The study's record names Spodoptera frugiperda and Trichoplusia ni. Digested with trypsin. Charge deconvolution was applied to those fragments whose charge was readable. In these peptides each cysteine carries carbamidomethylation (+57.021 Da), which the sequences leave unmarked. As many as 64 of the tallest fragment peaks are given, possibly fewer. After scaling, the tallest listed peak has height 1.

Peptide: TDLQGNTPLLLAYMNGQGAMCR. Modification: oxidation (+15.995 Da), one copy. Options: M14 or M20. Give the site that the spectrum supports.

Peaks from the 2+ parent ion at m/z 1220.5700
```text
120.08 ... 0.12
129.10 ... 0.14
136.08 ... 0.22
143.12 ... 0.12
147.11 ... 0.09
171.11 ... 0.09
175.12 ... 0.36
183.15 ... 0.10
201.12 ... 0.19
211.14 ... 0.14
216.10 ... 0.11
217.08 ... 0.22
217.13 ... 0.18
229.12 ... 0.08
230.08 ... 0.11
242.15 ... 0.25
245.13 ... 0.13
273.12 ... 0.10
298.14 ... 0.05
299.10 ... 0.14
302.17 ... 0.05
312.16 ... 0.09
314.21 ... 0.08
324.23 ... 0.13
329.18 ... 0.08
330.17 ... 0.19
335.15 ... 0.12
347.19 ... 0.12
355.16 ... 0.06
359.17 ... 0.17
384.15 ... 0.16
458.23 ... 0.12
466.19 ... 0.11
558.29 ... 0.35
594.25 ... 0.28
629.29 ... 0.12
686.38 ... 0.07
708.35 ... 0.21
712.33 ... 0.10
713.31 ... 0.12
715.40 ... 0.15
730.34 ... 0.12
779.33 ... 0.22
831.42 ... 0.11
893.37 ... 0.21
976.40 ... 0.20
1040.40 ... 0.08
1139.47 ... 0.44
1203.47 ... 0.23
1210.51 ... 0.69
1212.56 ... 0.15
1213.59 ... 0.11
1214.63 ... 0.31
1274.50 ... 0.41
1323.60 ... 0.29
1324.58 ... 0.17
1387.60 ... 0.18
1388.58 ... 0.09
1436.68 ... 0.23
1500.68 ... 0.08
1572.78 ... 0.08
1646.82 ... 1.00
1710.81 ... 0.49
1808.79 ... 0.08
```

Localized to M14: TDLQGNTPLLLAYM(+15.99)NGQGAMCR. Localization to M14 is in line with y5 at 594.25, y7 at 779.33 and y8 at 893.37; localization to M20 is not.

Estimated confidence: very strong
Ions assigned:
imm. Y	136.08
y1	175.12
b2	217.08
GNT internal	273.12
a3	302.17
b3-H2O	312.16
PLL internal	324.23
b3	330.17
y2	335.15
b4	458.23
y3	466.19
y5	594.25
b6	629.29
b7-H2O	712.33
b7-NH3	713.31
b7	730.34
y7	779.33
y8	893.37
y9-CH4SO	976.40
y9	1040.40
y10-CH4SO	1139.47
y10	1203.47
y11-CH4SO	1210.51
y11	1274.50
y12-CH4SO	1323.60
y12	1387.60
y13-CH4SO	1436.68
y13	1500.68
y15-CH4SO	1646.82
y15	1710.81